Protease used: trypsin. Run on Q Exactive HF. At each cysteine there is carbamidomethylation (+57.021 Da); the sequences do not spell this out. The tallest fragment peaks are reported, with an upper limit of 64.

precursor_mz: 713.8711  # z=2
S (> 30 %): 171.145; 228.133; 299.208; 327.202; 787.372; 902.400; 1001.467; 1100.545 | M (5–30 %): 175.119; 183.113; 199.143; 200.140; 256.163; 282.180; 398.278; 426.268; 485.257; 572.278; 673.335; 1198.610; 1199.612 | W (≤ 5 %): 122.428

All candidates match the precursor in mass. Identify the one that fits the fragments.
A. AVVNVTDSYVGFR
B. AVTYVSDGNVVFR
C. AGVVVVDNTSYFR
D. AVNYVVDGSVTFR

C - AGVVVVDNTSYFR. Matching the b and y ions to the spectrum gives 1 for A, 1 for B, 12 for C and 1 for D.

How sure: 99%
Fragment ions: 175.119 y1, 199.143 VV internal, 200.140 a3, 228.133 b3, 299.208 a4, 327.202 b4, 398.278 a5, 426.268 b5, 485.257 y3, 572.278 y4, 673.335 y5, 787.372 y6, 902.400 y7, 1001.467 y8, 1100.545 y9, 1199.612 y10